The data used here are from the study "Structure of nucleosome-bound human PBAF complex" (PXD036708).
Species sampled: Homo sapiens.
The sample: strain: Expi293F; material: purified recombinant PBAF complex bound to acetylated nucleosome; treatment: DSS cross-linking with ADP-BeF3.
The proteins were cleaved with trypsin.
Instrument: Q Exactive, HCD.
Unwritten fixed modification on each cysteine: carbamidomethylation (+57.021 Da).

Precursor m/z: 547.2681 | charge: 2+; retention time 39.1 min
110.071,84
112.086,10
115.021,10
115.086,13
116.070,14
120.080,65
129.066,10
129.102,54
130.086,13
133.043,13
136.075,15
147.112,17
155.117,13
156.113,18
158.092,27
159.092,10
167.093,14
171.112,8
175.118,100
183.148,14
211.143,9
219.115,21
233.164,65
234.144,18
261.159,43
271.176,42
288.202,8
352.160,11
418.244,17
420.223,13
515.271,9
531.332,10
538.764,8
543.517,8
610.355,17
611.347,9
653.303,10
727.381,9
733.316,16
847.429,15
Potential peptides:
#1 M[+15.9949]VDQAIWSK 0.90
Modifications: oxidation on M1 | Chemical formula: C48H76N12O15S | Theoretical neutral mass: 1092.5274 Da | Bonds covered: 4 of 8 | Source protein: Actin-related protein 8 (ACTR8, Q9H981) | Location: 112-120 | Neutral mass: 1092.522 Da
Ions assigned:
129.10: y1-H2O
130.09: y1-NH3
147.11: y1
159.09: imm. W
219.12: a2
234.14: y2
420.22: y3
515.27: precursor-CH4SO(2+)
538.76: precursor-NH3(2+)
847.43: y7